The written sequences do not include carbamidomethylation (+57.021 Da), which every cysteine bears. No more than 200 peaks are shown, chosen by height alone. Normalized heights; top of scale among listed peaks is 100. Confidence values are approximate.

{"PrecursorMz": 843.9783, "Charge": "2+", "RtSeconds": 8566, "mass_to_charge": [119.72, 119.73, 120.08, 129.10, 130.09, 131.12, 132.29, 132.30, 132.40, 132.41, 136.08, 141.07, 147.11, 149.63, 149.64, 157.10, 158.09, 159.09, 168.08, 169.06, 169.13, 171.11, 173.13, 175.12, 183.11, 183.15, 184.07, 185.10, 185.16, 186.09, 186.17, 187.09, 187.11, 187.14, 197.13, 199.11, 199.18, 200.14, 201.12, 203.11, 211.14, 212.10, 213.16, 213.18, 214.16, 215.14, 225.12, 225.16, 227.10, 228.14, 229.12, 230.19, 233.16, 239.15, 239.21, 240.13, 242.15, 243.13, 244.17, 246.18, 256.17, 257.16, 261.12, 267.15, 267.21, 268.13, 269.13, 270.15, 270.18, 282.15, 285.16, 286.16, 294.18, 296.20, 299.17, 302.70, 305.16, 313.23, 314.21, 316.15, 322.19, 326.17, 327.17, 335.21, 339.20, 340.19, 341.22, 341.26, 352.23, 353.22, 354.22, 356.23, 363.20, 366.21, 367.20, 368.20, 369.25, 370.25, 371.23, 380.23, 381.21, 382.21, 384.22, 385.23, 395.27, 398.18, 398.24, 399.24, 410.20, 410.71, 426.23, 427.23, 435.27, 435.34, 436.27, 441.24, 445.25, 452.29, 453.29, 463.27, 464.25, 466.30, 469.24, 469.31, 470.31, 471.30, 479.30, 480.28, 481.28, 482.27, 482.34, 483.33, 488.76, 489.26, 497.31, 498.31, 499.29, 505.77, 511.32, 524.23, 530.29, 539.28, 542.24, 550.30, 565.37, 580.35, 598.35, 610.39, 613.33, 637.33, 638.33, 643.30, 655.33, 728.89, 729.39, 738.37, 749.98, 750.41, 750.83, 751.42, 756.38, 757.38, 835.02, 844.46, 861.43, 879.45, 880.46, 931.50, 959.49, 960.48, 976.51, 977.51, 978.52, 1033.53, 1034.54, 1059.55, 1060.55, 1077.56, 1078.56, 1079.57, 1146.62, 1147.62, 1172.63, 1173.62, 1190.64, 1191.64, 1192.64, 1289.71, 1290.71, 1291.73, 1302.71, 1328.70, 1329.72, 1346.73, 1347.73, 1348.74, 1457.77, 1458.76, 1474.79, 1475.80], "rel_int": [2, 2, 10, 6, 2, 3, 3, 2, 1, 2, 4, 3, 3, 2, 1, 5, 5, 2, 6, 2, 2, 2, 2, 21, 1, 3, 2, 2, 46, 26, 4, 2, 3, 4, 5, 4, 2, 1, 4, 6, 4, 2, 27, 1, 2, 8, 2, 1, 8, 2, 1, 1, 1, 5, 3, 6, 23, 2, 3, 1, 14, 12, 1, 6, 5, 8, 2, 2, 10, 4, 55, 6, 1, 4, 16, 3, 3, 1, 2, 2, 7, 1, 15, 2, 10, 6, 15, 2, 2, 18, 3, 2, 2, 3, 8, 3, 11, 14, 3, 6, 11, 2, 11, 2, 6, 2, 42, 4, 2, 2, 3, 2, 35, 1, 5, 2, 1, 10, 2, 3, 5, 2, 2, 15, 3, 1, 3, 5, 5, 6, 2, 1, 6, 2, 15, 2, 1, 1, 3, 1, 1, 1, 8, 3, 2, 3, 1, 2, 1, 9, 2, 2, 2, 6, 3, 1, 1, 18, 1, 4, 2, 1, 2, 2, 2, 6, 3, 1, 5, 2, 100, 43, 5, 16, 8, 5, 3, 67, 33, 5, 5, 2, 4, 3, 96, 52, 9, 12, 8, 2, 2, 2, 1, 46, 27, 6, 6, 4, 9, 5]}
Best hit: VLQGVITPELSDIFR [99%]
Elemental formula: C77H127N19O23
Precursor error: +4.0 ppm
Matched intensity: 75%
Backbone bonds with an ion: 13 of 14
Precursor neutral mass: 1685.942 Da
Residues the ladder does not order: V1-L2
Peak annotations: 120.08 is F immonium; 129.10 is int(GV-28); 157.10 is int(GV); 158.09 is y1-17; 171.11 is int(TP-28); 173.13 is int(LS-28); 175.12 is y1; 183.11 is int(LS-18); 185.16 is a2; 186.09 is int(QG); 186.17 is a2 isotope; 187.09 is int(QG) isotope; 187.14 is int(IT-28); 197.13 is int(IT-18); 199.11 is int(TP); 201.12 is int(LS); 213.16 is b2; 214.16 is b2 isotope; 215.14 is int(IT); 225.12 is int(EL-18); 227.10 is int(PE); 229.12 is int(DI); 242.15 is int(LQ); 243.13 is int(EL); 270.18 is int(GVI); 285.16 is int(QGV); 286.16 is int(QGV) isotope; 296.20 is int(VIT-18); 299.17 is int(LQG); 305.16 is y2-17; 313.23 is a3; 314.21 is int(VIT); 316.15 is int(LSD); 322.19 is y2; 340.19 is int(PEL); 341.22 is b3; 370.25 is a4; 380.23 is b4-18; 381.21 is b4-17; 382.21 is b4-17 isotope; 398.24 is b4; 399.24 is b4 isotope; 435.27 is y3; 436.27 is y3 isotope; 469.31 is a5; 470.31 is a5 isotope; 479.30 is b5-18; 480.28 is b5-17; 488.76 is y8^2; 489.26 is y8^2 isotope; 497.31 is b5; 498.31 is b5 isotope; 539.28 is y9^2; 542.24 is int(PELSD); 550.30 is y4; 610.39 is b6; 637.33 is y5; 655.33 is int(PELSDI); 728.89 is y13-18^2; 729.39 is y13-18^2 isotope; 750.41 is y6; 751.42 is y6 isotope; 879.45 is y7; 880.46 is y7 isotope; 959.49 is y8-17; 960.48 is y8-17 isotope; 976.51 is y8; 977.51 is y8 isotope; 978.52 is y8 2nd isotope; 1059.55 is y9-18; 1060.55 is y9-18 isotope; 1077.56 is y9; 1078.56 is y9 isotope; 1172.63 is y10-18; 1190.64 is y10; 1191.64 is y10 isotope; 1192.64 is y10 2nd isotope; 1289.71 is y11; 1290.71 is y11 isotope; 1291.73 is y11 2nd isotope; 1346.73 is y12; 1347.73 is y12 isotope; 1348.74 is y12 2nd isotope; 1457.77 is y13-17; 1458.76 is y13-17 isotope; 1474.79 is y13; 1475.80 is y13 isotope

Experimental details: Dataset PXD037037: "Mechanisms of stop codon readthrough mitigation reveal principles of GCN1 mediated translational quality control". The study's record names Caenorhabditis elegans and Homo sapiens. Enzymatic digestion was performed using trypsin. The peptide ions were fragmented by HCD; the mass spectrometer was Q Exactive HF.